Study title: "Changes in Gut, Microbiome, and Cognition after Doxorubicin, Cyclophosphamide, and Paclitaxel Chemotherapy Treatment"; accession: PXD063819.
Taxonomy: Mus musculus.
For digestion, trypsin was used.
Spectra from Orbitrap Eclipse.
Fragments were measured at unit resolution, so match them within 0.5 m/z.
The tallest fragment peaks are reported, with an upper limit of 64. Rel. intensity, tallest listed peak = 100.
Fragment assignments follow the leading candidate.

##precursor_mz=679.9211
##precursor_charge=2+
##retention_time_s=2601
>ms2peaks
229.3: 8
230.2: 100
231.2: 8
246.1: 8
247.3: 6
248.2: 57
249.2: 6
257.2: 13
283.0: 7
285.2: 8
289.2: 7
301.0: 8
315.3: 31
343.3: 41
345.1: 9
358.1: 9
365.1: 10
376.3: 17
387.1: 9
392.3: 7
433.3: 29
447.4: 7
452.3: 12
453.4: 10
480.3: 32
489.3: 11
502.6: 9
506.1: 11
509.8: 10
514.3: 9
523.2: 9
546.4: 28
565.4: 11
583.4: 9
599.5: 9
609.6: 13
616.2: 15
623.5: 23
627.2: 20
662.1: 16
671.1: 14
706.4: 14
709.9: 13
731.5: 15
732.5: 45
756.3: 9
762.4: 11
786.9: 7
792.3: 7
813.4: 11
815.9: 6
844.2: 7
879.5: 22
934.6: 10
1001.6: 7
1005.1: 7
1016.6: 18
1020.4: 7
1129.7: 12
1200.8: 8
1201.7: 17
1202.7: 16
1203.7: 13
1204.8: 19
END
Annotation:
y1	376.3
y2	433.3
y3	546.4
y4	732.5
y5	879.5
y6	1016.6
b1	343.3
b2	480.3
b3	627.2
b4	813.4
a1	315.3
a2	452.3
p-H2O++	671.1
Best hit: [TMT6plex]-LHFWLGK[TMT6plex]
Est. probability: 70%
Other candidates: [TMT6plex]-IHFWIGK[TMT6plex] 30%
These differ only by I and L, which have the same mass.
Precursor neutral mass: 1357.828 Da